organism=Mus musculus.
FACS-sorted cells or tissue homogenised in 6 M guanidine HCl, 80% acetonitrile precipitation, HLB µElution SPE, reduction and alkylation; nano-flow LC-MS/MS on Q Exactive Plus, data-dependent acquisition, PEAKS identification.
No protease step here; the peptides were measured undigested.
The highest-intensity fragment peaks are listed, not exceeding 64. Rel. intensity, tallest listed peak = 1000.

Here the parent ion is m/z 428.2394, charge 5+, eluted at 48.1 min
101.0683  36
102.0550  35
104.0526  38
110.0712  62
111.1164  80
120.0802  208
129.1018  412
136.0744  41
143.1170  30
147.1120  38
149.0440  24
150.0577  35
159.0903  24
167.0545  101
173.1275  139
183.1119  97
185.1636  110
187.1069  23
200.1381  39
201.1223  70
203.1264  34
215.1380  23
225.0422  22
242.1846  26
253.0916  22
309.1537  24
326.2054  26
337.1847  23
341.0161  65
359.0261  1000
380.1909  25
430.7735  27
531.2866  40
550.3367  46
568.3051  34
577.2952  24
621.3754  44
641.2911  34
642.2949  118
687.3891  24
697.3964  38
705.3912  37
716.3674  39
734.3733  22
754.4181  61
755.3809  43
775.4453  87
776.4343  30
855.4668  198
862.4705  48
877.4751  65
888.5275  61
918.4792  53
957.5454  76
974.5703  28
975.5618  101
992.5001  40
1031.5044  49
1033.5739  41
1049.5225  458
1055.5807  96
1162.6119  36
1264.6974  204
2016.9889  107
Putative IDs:
- IKIEHPGLSIGDTAKKLGEM, probability 99%
PTMs: none
Matched intensity: 25%
Neutral mass: 2136.161 Da
Order not shown by the fragments: I1-K2, I3-H5, P6-G7, K16-E19
Fragment matches: 102.0550 (imm(E)); 104.0526 (imm(M)); 110.0712 (imm(H)); 150.0577 (y1); 242.1846 (b2); 380.1909 (int. IEH); 577.2952 (y5); 621.3754 (b5); 687.3891 (y6-18); 705.3912 (y6); 775.4453 (b7); 776.4343 (y7); 877.4751 (y8); 888.5275 (b8); 957.5454 (b9-18); 975.5618 (b9); 992.5001 (y9); 1031.5044 (y10-18); 1049.5225 (y10); 1162.6119 (y11)